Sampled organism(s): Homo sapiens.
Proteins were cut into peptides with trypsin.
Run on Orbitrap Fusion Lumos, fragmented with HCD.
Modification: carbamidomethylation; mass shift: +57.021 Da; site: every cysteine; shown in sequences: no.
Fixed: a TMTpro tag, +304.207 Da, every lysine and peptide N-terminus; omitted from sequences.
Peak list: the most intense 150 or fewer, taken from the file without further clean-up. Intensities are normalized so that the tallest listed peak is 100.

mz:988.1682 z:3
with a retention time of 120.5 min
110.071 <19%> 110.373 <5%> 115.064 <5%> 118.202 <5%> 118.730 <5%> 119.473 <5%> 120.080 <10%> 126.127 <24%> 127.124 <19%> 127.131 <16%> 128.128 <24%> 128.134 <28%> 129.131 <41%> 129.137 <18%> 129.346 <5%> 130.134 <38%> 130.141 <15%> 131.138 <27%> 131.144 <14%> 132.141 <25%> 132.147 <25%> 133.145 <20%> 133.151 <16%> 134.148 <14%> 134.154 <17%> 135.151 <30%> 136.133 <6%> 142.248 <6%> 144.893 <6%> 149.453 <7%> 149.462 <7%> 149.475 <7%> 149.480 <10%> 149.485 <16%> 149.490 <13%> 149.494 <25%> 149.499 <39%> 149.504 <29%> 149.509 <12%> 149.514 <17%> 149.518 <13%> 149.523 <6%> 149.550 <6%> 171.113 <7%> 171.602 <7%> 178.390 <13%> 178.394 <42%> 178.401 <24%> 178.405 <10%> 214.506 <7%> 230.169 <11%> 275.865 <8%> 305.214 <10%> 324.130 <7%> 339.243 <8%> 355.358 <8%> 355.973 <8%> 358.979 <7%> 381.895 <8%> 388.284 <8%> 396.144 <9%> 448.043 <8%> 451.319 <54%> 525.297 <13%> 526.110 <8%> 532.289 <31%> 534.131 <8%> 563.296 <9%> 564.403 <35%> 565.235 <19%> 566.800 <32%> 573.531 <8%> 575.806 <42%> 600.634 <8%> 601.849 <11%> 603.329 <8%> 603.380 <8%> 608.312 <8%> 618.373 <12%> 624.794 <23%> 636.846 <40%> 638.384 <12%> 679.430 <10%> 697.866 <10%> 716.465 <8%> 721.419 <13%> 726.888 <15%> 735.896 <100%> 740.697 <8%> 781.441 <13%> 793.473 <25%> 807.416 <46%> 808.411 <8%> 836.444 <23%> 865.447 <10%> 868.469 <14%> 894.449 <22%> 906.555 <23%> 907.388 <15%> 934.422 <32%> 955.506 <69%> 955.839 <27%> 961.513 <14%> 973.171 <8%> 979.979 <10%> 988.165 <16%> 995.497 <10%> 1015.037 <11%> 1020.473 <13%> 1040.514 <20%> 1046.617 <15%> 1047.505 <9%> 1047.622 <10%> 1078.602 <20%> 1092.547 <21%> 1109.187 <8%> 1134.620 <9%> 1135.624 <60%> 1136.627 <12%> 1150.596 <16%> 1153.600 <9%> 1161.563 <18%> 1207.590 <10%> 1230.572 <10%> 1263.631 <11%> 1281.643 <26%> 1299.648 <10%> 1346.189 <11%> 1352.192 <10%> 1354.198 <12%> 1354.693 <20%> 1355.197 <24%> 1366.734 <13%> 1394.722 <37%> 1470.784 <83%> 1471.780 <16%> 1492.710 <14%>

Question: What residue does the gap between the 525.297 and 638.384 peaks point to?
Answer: For a gap of 113.087, the match is leucine or isoleucine (L/I), with residue mass 113.084.

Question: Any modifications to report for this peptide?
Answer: Yes. To be listed: phosphorylation on T4.

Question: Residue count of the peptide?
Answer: 21 residues long.

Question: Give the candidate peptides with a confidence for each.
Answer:
1. GYLT(ph)DLNSMIPTHGGDINDIK, 99%

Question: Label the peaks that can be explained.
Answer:
| m/z | ion |
|---|---|
| 735.896 | y11^2 |
| 1470.784 | y11 |
| 955.506 | precursor-H3PO4^3 |
| 1135.624 | y8 |
| 451.319 | y1 |
| 129.131 | tag reporter |
| 636.846 | y9^2 |
| 130.134 | tag reporter |
| 1394.722 | b10-H3PO4 |
| 564.403 | y2 |
| 934.422 | b5 |
| 135.151 | tag reporter |
| 128.134 | tag reporter |
| 955.839 | precursor-H3PO4^3 M+1 |
| 131.138 | tag reporter |
| 1281.643 | b9-H3PO4 |
| 132.141 | tag reporter |
| 132.147 | tag reporter |
| 793.473 | y4 |
| 128.128 | tag reporter |
| 126.127 | tag reporter |
| 836.444 | b5-H3PO4 |
| 906.555 | y5 |
| 133.145 | tag reporter |
| 1078.602 | y7 |
| 127.124 | tag reporter |
| 565.235 | int PTHGGD |
| 110.071 | immonium H |
| 129.137 | tag reporter |
| 134.154 | tag reporter |
| 127.131 | tag reporter |
| 133.151 | tag reporter |
| 1471.780 | y11 M+1 |
| 988.165 | precursor^3 |
| 1150.596 | b8-H3PO4 |
| 130.141 | tag reporter |
| 726.888 | y11-H2O^2 |
| 1492.710 | b10 |
| 134.148 | tag reporter |
| 131.144 | tag reporter |
| 525.297 | b2 |
| 721.419 | b4-H3PO4 |
| 638.384 | b3 |
| 1136.627 | y8 M+1 |
| 1015.037 | y16^2 |
| 679.430 | y3 |
| 305.214 | cleaved tag |
| 1207.590 | b20-H3PO4^2 |
| 1230.572 | b8-H2O |
| 865.447 | b13-H3PO4^2 |
| 979.979 | b16-H3PO4^2 |
| 1047.505 | b6 |

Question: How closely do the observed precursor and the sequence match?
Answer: Using the theoretical m/z of 988.1674, one obtains an error of +0.8 ppm.

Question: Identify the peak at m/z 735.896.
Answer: m/z 735.896 is y11^2: the last 11 residues (PTHGGDINDIK), charge 2+.